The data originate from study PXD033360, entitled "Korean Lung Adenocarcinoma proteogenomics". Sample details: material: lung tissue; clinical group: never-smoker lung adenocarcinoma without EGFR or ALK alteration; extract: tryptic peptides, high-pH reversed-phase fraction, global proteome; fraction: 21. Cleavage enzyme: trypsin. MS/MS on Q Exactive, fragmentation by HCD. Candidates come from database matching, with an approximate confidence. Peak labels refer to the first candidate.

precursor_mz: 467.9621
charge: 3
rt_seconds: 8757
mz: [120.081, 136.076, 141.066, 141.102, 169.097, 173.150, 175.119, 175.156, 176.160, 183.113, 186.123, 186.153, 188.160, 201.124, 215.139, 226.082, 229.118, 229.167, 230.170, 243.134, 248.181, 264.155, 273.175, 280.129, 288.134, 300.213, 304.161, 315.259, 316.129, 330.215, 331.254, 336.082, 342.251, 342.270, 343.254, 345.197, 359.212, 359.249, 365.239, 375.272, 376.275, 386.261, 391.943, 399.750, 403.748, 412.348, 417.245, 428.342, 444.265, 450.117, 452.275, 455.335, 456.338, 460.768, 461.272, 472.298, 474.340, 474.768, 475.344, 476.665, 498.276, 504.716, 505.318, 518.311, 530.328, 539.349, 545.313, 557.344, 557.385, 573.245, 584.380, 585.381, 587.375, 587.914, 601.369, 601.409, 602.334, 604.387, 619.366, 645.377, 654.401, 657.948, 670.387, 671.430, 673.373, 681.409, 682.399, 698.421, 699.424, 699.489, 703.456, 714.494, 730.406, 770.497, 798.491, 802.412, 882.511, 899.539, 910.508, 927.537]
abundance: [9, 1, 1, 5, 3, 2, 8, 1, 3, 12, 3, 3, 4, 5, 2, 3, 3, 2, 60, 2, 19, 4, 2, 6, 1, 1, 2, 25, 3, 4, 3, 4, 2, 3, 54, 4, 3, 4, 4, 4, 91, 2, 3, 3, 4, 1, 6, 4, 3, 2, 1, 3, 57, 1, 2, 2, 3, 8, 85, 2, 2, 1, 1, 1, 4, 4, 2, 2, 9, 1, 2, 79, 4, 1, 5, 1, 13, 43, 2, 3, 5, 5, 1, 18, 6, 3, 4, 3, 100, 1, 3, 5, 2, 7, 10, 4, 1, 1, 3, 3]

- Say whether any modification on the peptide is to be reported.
  Yes, modified as follows: a TMT 6/10/11-plex tag on the N-terminus and a TMT 6/10/11-plex tag on K8.

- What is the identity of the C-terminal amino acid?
  Lysine, K.

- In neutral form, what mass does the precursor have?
  The value is 1400.864 Da, the product of (m/z − 1.00728) and 3.

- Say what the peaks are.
  201.12 -> int(VE-CO), 215.14 -> int(LE-CO), 229.12 -> int(VE), 230.17 -> cleaved tag, 243.13 -> int(LE), 315.26 -> a1, 343.25 -> b1, 359.25 -> y1-NH3, 376.28 -> y1, 428.34 -> a2, 456.34 -> b2, 475.34 -> y2, 557.39 -> a3, 585.38 -> b3, 604.39 -> y3, 671.43 -> a4, 681.41 -> b4-H2O, 682.40 -> b4-NH3, 699.42 -> b4, 703.46 -> y4, 770.50 -> a5, 798.49 -> b5, 899.54 -> a6, 910.51 -> b6-NH3, 927.54 -> b6

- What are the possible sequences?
  [TMT6plex]-ILENVEVK[TMT6plex] (confidence 0.99)
Probably mixed in: [TMT6plex]-DVTGAEALLER/3 at m/z 468.26, with 175.12 -> y1, 304.16 -> y2, 417.25 -> y3, 444.27 -> b2, 530.33 -> y4, 545.31 -> b3, 601.37 -> y5, 602.33 -> b4, 673.37 -> b5, 730.41 -> y6, 802.41 -> b6